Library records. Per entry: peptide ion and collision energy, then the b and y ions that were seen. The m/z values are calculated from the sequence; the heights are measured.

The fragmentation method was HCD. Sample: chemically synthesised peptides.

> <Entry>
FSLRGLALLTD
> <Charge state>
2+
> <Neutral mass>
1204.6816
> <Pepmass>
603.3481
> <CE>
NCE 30
Product m/z	Intensity	ion
134.045	6	y1
235.092	100	y2
348.177	7	y3
373.221	3	b7^2
429.756	8	y8^2
486.305	3	b9^2
504.293	4	b4
536.829	15	b10^2
674.398	7	b6
745.436	29	b7
858.504	98	y8
971.588	84	y9
1072.651	1	b10

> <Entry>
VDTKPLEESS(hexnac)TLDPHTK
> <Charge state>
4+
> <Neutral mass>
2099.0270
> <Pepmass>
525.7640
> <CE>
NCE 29
Product m/z	Intensity	ion
147.113	6	y1
215.103	26	b2
241.640	9	y4^2
248.160	11	y2
316.150	4	b3
355.695	5	y6^2
385.219	7	y3
392.216	3	b7^2
406.219	7	y7^2
444.245	1	b4
456.737	9	b8^2
482.272	100	y4
500.253	7	b9^2
597.299	29	y5
654.382	4	b6
710.383	32	y6
783.425	12	b7
811.431	27	y7
912.467	13	b8
999.499	9	b9
1188.574	3	y9
1317.617	1	y10

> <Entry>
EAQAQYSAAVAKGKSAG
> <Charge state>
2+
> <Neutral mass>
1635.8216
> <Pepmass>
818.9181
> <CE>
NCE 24
Product m/z	Intensity	ion
234.108	9	y3
329.146	58	b3
400.183	41	b4
419.225	54	y5
528.241	33	b5
547.320	34	y6
618.357	73	y7
654.849	19	y14^2
691.305	33	b6
702.367	49	b14^2
717.425	31	y8
718.878	64	y15^2
745.884	68	b15^2
754.397	23	y16^2
781.402	58	b16^2
788.462	43	y9
859.500	32	y10
920.411	28	b9
946.532	96	y11
1019.479	25	b10
1090.516	11	b11
1109.595	100	y12
1237.654	62	y13
1308.691	48	y14

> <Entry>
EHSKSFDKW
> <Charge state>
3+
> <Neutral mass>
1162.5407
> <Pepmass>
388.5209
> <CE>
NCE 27
Product m/z	Intensity	ion
205.097	29	y1
241.622	3	b4^2
267.109	30	b2
298.147	7	y4^2
333.192	26	y2
341.663	7	y5^2
354.141	6	b3
358.672	1	b6^2
405.711	13	y6^2
448.219	47	y3
449.227	66	y7^2
480.233	100	b8^2
482.236	7	b4
517.756	21	y8^2
569.268	1	b5
595.287	28	y4
682.320	33	y5
716.336	1	b6
831.363	4	b7
897.446	2	y7

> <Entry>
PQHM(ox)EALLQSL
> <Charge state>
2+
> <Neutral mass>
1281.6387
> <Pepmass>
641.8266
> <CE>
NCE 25
Product m/z	Intensity	ion
132.102	12	y1
219.134	49	y2
226.119	3	b2
347.193	33	y3
355.650	12	b6^2
363.178	5	b3
412.192	47	b7^2
460.277	12	y4
468.734	43	b8^2
510.213	5	b4
532.763	100	b9^2
573.361	4	y5
576.279	51	b10^2
639.255	9	b5
644.398	1	y6
710.293	27	b6
823.377	66	b7
936.461	67	b8
1064.519	24	b9
1151.551	1	b10

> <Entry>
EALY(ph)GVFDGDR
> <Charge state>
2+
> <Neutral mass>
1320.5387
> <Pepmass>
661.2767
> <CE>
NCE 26
Product m/z	Intensity	ion
175.119	6	y1
201.087	12	b2
290.146	2	y2
314.171	6	b3
347.167	21	y3
462.194	26	y4
504.695	5	y8^2
557.201	4	b4
561.237	100	y9^2
596.755	8	y10^2
609.263	58	y5
614.222	2	b5
708.331	10	y6
713.291	4	b6
765.353	57	y7
1008.382	45	y8
1121.466	11	y9